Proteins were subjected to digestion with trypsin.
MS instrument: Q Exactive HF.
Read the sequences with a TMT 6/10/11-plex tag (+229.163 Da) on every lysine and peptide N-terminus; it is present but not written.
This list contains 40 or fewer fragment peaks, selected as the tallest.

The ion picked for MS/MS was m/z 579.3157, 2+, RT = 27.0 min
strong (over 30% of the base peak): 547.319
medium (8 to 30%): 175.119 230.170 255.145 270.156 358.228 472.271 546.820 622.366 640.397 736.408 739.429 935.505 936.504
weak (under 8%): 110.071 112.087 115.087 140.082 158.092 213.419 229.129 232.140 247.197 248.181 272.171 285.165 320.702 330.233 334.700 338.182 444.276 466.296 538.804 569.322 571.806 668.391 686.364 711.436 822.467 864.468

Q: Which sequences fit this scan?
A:
1. QNPVAM[Oxidation]PR 0.99

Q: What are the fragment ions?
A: y1 +R at 175.119; y2 +P at 272.171; y6 at 686.364; b1 +Q at 358.228; b2 +N at 472.271; b3 +P at 569.322; b4 +V at 668.391; b5 +A at 739.429; y1-NH3 at 158.092; y2-NH3 at 255.145; y6-CH4SO at 622.366; y7-CH4SO at 736.408; b6-CH4SO at 822.467; a1 at 330.233; a2 at 444.276; a4 at 640.397; a5 at 711.436; prec-CH4SO++ at 547.319; R-NH3 immonium at 112.087; intact tag at 230.170

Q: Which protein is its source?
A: Platelet endothelial cell adhesion molecule (B1MV75), residues 631 to 638; the same sequence is also encoded elsewhere (other genes: 2).

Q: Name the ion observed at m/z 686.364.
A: The peak at m/z 686.364 comes from y6, that is, the last 6 residues (PVAMPR), charge 1+.